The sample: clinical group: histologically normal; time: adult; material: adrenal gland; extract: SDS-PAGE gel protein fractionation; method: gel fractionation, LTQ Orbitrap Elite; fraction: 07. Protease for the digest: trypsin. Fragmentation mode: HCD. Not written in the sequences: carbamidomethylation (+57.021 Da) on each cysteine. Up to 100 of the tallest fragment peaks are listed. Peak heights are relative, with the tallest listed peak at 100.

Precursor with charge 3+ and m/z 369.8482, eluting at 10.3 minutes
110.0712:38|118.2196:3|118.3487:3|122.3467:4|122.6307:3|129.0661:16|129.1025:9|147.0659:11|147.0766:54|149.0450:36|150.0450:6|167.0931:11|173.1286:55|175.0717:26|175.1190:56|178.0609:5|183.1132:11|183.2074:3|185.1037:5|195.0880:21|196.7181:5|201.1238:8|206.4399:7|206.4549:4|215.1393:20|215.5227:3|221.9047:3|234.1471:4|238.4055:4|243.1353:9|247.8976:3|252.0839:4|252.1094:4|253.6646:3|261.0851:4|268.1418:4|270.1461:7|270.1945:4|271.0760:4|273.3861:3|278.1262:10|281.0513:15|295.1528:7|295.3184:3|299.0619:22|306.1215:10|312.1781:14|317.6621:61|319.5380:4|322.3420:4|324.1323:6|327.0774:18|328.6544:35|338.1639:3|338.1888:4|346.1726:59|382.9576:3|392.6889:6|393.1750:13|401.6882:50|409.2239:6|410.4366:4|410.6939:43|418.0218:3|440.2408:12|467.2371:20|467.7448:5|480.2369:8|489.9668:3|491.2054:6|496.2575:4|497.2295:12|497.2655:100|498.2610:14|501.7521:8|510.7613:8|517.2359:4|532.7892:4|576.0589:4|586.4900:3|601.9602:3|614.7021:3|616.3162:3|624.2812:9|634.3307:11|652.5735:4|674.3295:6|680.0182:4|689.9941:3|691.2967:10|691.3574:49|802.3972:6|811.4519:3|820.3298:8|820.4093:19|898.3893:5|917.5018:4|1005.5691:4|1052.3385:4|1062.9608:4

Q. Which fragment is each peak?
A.
317.66 → y5²⁺
346.17 → y6²⁺
175.12 → y1
173.13 → internal SL-CO
147.08 → a2
401.69 → y7-H2O²⁺
410.69 → y7²⁺
110.07 → imm. H
175.07 → b2
195.09 → internal GH
215.14 → internal LE-CO
467.24 → y8²⁺
312.18 → y2
440.24 → y3
183.11 → internal SL-H2O
167.09 → internal GH-CO
306.12 → internal EGH-H2O
243.14 → internal LE
480.24 → y4-NH3
201.12 → internal SL
501.75 → y9-H2O²⁺
295.15 → y2-NH3
270.15 → b3-H2O
324.13 → internal EGH
252.11 → internal GHG

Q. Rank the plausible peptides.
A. SSLEGHGQHR
Assignment confidence: high, 99%
Other contenders: -

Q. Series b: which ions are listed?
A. b2.

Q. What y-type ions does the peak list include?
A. y1, y2, y3, y5, y6, y7 and y8.

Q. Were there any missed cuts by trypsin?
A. No, none.